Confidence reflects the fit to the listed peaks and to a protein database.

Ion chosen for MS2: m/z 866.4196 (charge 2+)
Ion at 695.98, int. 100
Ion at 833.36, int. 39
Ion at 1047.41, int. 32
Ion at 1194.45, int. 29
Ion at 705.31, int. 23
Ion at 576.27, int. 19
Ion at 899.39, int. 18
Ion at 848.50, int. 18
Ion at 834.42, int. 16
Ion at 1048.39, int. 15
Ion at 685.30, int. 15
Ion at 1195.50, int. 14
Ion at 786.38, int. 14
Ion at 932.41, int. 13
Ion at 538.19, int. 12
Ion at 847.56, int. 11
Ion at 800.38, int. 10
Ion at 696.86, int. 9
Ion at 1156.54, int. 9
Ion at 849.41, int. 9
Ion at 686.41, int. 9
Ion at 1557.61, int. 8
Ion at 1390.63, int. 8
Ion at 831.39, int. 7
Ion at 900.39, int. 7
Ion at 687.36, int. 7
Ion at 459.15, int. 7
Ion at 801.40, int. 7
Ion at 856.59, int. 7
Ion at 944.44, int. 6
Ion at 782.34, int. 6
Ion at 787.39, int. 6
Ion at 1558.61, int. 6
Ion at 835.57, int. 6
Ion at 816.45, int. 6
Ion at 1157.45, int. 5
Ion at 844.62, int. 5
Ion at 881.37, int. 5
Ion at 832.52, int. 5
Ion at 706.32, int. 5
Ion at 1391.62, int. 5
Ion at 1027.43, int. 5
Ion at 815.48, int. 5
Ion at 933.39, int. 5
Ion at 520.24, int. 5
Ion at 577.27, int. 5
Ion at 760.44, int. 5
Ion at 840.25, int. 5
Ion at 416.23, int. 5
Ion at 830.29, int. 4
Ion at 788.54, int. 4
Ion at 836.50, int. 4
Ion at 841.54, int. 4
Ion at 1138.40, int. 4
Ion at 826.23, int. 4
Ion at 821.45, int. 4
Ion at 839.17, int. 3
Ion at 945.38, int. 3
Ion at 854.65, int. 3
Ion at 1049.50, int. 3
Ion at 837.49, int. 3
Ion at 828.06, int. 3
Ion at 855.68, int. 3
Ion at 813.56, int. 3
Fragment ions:
ion	m/z
y3	416.23
y4	576.27
y5	705.31
y6	833.36
y7	932.41
y8	1047.41
y9	1194.45
y11	1390.63
y11^2+	695.98
y12^2+	760.44
b5	538.19
b6	685.30
b7	800.38
b8	899.39
b9	1027.43
b10	1156.54
b13	1557.61
b5-H2O	520.24
b7-H2O	782.34
b8-H2O	881.37
b10-H2O	1138.40
y4 iso1	577.27
b6 iso1	686.41
y5 iso1	706.32
b7 iso1	801.40
y6 iso1	834.42
b8 iso1	900.39
y7 iso1	933.39
y8 iso1	1048.39
b10 iso1	1157.45
y9 iso1	1195.50
y11 iso1	1391.62
What it could be: {"[Acetyl]-LGEPVFDVQEC[Carbamidomethyl]QIR": 0.80}

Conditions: The study profiles the proteome of Salmonella enterica serovar Typhimurium cells infected with the giant phage SPN3US. It compares them with an uninfected culture at 20 minutes post infection. Each sample's gel lane was cut into six slices that were analysed separately. Proteins were cut into peptides with trypsin. Analysis was carried out on LTQ Orbitrap Velos. Fragment m/z values are accurate only to about 0.5.